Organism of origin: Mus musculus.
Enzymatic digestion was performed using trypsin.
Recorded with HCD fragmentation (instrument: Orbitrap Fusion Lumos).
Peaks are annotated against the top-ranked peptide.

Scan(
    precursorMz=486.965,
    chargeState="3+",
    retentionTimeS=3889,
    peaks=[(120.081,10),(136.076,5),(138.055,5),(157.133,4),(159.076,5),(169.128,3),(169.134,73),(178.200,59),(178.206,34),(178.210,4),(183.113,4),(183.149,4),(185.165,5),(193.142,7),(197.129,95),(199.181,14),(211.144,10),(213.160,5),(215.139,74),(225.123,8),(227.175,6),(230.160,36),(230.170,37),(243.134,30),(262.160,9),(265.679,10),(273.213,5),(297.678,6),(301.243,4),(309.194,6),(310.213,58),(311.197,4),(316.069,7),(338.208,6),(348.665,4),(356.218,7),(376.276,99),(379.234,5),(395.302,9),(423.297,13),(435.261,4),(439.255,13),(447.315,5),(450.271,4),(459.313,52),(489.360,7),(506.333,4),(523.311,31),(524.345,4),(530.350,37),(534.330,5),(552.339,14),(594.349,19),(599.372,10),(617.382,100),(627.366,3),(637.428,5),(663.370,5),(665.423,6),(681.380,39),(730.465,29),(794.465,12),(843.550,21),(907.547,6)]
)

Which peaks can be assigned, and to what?
376.276 y1+ +K(tmt) | 523.311 y2+ +M(ox) | 262.160 y2++ | 594.349 y3+ +A | 297.678 y3++ | 681.380 y4+ +S | 794.465 y5+ +I | 907.547 y6+ +L | 243.134 b2+ +EL | 356.218 b3+ +L | 552.339 b5+ +PV | 665.423 b6+ +L | 459.313 y2-CH4SO+ | 230.160 y2-CH4SO++ | 530.350 y3-CH4SO+ | 265.679 y3-CH4SO++ | 617.382 y4-CH4SO+ | 663.370 y4-H2O+ | 730.465 y5-CH4SO+ | 843.550 y6-CH4SO+ | 225.123 b2-H2O+ | 338.208 b3-H2O+ | 435.261 b4-H2O+ | 534.330 b5-H2O+ | 215.139 a2+ | 524.345 a5+ | 637.428 a6+ | 310.213 internal LPV | 423.297 internal LLPV | 230.170 tag ion

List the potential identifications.
ELLPVLISAM(ox)K(tmt)
Estimated probability: 0.99

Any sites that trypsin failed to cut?
Zero missed sites.